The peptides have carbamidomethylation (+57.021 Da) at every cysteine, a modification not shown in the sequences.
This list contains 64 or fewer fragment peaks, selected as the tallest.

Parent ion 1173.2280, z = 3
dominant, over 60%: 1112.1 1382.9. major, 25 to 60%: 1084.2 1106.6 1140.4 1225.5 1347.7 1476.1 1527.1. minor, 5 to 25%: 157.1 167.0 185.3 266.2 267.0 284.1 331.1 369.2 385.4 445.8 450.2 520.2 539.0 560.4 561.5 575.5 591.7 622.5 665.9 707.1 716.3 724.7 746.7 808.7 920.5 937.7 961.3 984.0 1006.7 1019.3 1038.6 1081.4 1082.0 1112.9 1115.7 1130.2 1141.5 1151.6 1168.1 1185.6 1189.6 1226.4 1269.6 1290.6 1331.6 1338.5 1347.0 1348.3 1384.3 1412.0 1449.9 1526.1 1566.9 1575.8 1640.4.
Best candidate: LAPSVTWANEAVLEAQCADGEWSAATETVERR
Est. probability: 0.90
Other possibilities: nothing close
Molecular formula: C150H233N43O53S; Theoretical neutral mass: 3516.6580 Da; Error: +1.2 ppm; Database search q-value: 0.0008; Neutral mass: 3516.662 Da; Stretches of unproven order: L1-A2, P3-S4, T6-A8, N9-E10, V12-E14, A15-D19, G20-W22, S23-A24, T26-R32
Fragment ions: 445.8 = y7 2+, 961.3 = y8 +A, 560.4 = y10 2+ +SA, 746.7 = y13 2+ +GEW, 1019.3 = y18 2+, 1189.6 = y21 2+ +VLE, 1225.5 = y22 2+ +A, 1347.0 = y24 2+ +NE, 1526.1 = y27 2+ +TWA, 1112.1 = y30 3+ +PSV, 369.2 = b4, 167.0 = b2-H2O, 450.2 = b5-H2O, 157.1 = a2 or y1-H2O, 185.3 = b2 or b4 2+, 331.1 = y2 or y5 2+, 1140.4 = y20 2+ or b11

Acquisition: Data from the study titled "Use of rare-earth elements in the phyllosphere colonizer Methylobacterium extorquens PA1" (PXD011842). The sample originates from Methylorubrum extorquens PA1. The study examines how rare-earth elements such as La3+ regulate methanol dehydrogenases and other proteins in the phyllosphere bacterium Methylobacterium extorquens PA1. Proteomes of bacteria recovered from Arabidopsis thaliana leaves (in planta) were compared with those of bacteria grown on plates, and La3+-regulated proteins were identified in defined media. Recorded for this sample: strain: PA1; material: bacterial cells. Enzyme used for proteolysis: trypsin. How were the spectra acquired? On Orbitrap Fusion, using HCD. The fragment scans are low resolution (about ±0.5 m/z).